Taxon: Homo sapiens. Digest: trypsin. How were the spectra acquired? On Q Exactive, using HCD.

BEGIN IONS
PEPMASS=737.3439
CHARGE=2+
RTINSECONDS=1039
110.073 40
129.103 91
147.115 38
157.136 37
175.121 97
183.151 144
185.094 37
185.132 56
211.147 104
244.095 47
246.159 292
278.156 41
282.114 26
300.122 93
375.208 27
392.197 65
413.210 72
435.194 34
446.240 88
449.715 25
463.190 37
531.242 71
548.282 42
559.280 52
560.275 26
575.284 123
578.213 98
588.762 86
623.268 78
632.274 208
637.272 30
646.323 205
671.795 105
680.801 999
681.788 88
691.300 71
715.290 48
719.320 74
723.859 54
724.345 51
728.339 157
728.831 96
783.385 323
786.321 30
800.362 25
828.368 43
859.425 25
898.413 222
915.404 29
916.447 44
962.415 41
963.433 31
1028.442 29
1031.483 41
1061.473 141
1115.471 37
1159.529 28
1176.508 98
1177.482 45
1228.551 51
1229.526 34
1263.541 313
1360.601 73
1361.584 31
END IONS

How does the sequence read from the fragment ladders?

For precursor m/z 737.3439 and charge 2+: neutral mass 1472.673 Da.

The y ions, taken from the C-terminus, build up from water plus a proton (19.018):
y1 175.121: +156.103 = R
y2 246.159: +71.038 = A
y3 375.208: +129.049 = E
y4 446.240: +71.032 = A
y5 575.284: +129.044 = E
y6 646.323: +71.039 = A
y7 783.385: +137.062 = H
y8 898.413: +115.028 = D
y9 1061.473: +163.060 = Y
y10 1176.508: +115.035 = D
y11 1263.541: +87.033 = S
y12 1360.601: +97.060 = P
Intact peptide (MH+) less the final y ion: 113.08 = L/I

Start at 1.007 (a proton) and follow the b series from the N-terminus:
b2 211.147: +210.140 = a gap, perhaps L/I + P
b4 413.210: +202.063 = a gap, perhaps A + M, or D + S
b6 691.300: +278.090 = a gap, perhaps D + Y, or F + M, or M + M(+15.99)
b7 828.368: +137.068 = H
b9 1028.442: +200.074 = a gap, perhaps A + E

Peptide match LPSDYDHAEAEAR; calc. mass 1472.653 Da. The masses do not tell L from I, so that choice is not read from the ladders.

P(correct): 0.99
Labelled peaks: [(110.073, "imm. H"), (175.121, "y1"), (183.151, "a2"), (185.094, "PS internal"), (211.147, "b2"), (246.159, "y2"), (282.114, "PSD-H2O internal"), (300.122, "PSD internal"), (375.208, "y3"), (392.197, "y7++"), (413.210, "b4"), (446.240, "y4"), (449.715, "y8++"), (463.190, "PSDY internal"), (531.242, "y9++"), (575.284, "y5"), (578.213, "PSDYD internal"), (588.762, "y10++"), (623.268, "y11-H2O++"), (632.274, "y11++"), (646.323, "y6"), (671.795, "y12-H2O++"), (680.801, "y12++"), (691.300, "b6"), (728.339, "p-H2O++"), (728.831, "p-NH3++"), (783.385, "y7"), (828.368, "b7"), (898.413, "y8"), (1028.442, "b9"), (1061.473, "y9"), (1176.508, "y10"), (1263.541, "y11"), (1360.601, "y12")]